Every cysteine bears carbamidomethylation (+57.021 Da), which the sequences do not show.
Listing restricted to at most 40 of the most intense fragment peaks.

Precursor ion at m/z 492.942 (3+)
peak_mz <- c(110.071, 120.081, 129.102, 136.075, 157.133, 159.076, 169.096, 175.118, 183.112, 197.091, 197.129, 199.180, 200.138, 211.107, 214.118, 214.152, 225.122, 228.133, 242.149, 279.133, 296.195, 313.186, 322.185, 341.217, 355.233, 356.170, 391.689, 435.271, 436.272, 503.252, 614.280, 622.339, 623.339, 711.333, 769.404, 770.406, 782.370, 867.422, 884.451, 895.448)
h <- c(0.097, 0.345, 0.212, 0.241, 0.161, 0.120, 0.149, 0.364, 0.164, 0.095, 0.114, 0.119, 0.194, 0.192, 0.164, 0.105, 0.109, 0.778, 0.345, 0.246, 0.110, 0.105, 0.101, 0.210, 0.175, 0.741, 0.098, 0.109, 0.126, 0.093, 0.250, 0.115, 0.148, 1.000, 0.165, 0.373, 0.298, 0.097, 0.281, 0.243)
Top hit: LNLLQLAPGGHMGR
Match probability: 0.99
Share of listed intensity explained: 63%
Bonds covered: 9 of 13
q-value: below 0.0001
Stretches of unproven order: L1-N2, L4-Q5, G10-M12
Interpreted peaks: 711.333 y7 | 228.133 b2 | 356.170 y7++ | 175.118 y1 | 242.149 internal LQ | 782.370 y8 | 614.280 y6 | 279.133 y5++ | 895.448 y9 | 341.217 b3 | 200.138 a2 | 211.107 b2-NH3 | 355.233 internal LLQ | 169.096 internal AP | 623.339 b12++ | 313.186 internal QLA | 214.152 internal LQ-CO | 391.689 y8++ | 110.071 Imm-H

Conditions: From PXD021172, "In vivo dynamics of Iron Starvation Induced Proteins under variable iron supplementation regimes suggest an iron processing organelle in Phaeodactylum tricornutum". Organism of origin: Phaeodactylum tricornutum. Conditions of this sample: material: cells. Digestion was done with trypsin. Instrument: Q Exactive Plus.